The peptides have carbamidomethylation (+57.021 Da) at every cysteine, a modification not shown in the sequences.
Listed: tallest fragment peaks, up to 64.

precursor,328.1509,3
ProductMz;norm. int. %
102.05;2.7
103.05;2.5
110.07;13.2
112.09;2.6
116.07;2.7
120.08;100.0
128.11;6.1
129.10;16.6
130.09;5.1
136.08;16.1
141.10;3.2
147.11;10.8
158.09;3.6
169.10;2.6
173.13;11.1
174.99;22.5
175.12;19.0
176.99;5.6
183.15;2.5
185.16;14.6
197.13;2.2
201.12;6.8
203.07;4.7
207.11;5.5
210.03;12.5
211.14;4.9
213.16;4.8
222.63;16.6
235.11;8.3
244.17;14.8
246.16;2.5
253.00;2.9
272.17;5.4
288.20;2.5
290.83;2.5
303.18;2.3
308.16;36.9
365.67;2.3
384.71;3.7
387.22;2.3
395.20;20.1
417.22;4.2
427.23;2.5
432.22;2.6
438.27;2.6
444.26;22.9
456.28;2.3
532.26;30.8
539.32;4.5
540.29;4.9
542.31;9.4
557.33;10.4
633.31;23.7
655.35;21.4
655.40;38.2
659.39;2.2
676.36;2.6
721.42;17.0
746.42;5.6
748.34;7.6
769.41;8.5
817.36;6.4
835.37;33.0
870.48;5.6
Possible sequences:
  FSDTHGYR (0.99)
Modified residues: none; Molecular formula: C43H59N13O14; Theoretical neutral mass: 981.4304 Da; Explained intensity: 43%; Cleavages seen: 6 of 7; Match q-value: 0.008; Neutral mass: 981.431 Da; Order not shown by the fragments: G6-Y7
Peak labels:
120.08,immonium F
835.37,y7
532.26,y4
633.31,y5
395.20,y3
175.12,y1
136.08,immonium Y
110.07,immonium H
235.11,b2
748.34,y6
817.36,y7-H2O
207.11,a2
203.07,SD internal
158.09,y1-NH3
112.09,immonium R-NH3
365.67,y6-H2O^2+

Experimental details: Organism(s): Nicotiana benthamiana. The sample: material: leaf nuclear fractions and isolated Cajal bodies; extract: fluorescence-activated sorted nuclei and particles, crosslink reversed; method: label-free, Orbitrap Exploris 480, top20 HCD; pooled peak list. The digest was prepared with trypsin. Peaks come from MaxQuant's processed lists, in which most multiply charged fragments are given as 1+.